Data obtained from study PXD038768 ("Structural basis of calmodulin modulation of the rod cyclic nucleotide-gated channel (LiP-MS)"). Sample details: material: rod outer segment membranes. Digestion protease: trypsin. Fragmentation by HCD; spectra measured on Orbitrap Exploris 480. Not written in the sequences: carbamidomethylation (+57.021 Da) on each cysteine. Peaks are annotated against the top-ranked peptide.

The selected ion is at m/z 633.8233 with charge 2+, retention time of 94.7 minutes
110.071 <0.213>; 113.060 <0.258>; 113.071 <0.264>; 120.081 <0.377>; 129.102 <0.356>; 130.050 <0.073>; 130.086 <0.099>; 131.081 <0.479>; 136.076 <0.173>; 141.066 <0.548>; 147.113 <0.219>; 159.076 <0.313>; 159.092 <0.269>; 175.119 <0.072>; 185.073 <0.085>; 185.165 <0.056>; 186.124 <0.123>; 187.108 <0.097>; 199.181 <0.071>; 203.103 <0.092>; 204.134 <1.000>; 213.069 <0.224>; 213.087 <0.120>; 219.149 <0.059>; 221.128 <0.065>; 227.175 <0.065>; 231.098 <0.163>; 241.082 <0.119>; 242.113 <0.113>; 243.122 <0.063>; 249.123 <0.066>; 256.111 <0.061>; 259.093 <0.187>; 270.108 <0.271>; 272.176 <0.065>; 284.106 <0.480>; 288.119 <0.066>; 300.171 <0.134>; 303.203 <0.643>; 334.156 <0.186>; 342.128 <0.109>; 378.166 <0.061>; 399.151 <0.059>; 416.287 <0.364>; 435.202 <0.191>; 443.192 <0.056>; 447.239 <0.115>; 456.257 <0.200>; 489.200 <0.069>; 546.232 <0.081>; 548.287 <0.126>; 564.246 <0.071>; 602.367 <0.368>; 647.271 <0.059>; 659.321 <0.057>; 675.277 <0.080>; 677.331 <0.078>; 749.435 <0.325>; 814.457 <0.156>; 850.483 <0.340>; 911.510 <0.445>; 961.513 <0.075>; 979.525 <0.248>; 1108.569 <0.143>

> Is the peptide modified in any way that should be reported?
No.

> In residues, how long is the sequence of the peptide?
It has 11 residues.

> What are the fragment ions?
204.134 y2; 303.203 y3; 141.066 b2-H2O; 131.081 a2; 120.081 Imm-F; 602.367 y5; 416.287 y4; 129.102 y1-H2O; 850.483 y7; 749.435 y6; 159.076 b2; 270.108 b3-H2O; 159.092 Imm-W; 979.525 y8; 147.113 y1; 456.257 internal-WLVG; 435.202 internal-TFW; 259.093 internal-EE; 334.156 internal-FW; 231.098 internal-TE; 1108.569 y9; 300.171 internal-WL; 548.287 internal-TFWL; 186.124 y2-H2O; 213.087 internal-TE-H2O; 241.082 internal-EE-H2O; 447.239 internal-FWL; 130.086 y1-NH3; 187.108 y2-NH3; 203.103 internal-TE-CO; 961.513 y8-H2O; 564.246 internal-ETFW; 288.119 b3; 249.123 internal-TF; 221.128 internal-TF-CO; 272.176 internal-WL-CO; 378.166 internal-ETF; 399.151 b4-H2O; 647.271 b6-H2O

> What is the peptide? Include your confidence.
GTEETFWLVGK
How sure: 0.99
Not ruled out: none in contention

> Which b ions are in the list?
b2 and b3.

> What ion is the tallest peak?
You are looking at y2 at m/z 204.134, which corresponds to the last 2 residues (GK), charge 1+.